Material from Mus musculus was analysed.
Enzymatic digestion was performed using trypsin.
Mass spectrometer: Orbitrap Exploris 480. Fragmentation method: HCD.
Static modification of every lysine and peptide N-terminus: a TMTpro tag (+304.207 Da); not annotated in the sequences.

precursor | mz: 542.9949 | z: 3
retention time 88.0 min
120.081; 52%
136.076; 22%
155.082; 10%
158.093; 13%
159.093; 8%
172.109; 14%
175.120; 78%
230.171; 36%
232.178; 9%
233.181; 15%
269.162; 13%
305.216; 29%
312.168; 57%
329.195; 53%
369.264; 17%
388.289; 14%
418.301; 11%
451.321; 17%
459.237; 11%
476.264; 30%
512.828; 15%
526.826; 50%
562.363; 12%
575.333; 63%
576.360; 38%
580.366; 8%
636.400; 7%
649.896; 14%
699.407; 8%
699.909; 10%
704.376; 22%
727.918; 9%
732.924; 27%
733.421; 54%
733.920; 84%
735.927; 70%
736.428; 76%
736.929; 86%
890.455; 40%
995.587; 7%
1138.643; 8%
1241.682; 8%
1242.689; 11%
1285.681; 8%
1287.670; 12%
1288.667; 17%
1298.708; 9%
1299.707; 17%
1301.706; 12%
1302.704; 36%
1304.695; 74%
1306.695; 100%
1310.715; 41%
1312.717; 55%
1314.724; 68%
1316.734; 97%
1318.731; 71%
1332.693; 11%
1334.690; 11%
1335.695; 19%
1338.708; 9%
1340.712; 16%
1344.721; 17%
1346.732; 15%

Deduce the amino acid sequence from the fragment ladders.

Neutral precursor mass: 1625.963 Da, from m/z 542.9949 at charge 3+.

y series read C-terminus first; origin at water plus a proton (19.018):
y1 175.120: +156.102 = R
y3 329.195: +154.075 = a gap (could be G + P, in either order)
y4 476.264: +147.069 = F
y5 575.333: +99.069 = V
y6 704.376: +129.043 = E
y7 890.455: +186.079 = W
Last y -> MH+ (whole peptide): 736.52 = K(+304.21) with the terminal +304.21

Together the steps give KWEVF(154.075 Da)R, with each open stretch written as its mass.

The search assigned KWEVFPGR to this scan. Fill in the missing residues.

PG accounts for the 154.075 gap (calc. 154.074).
Calculated mass 1625.954 Da; observed 1625.963 Da.

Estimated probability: 0.99
Peak labels: imm F 120.081 | y1-NH3 158.093 | imm W 159.093 | y1 175.120 | whole tag 305.216 | y3-NH3 312.168 | y3 329.195 | b1++ 369.264 | y4-NH3 459.237 | y4 476.264 | b3++ 526.826 | y5 575.333 | b4++ 576.360 | b5++ 649.896 | y6 704.376 | y7 890.455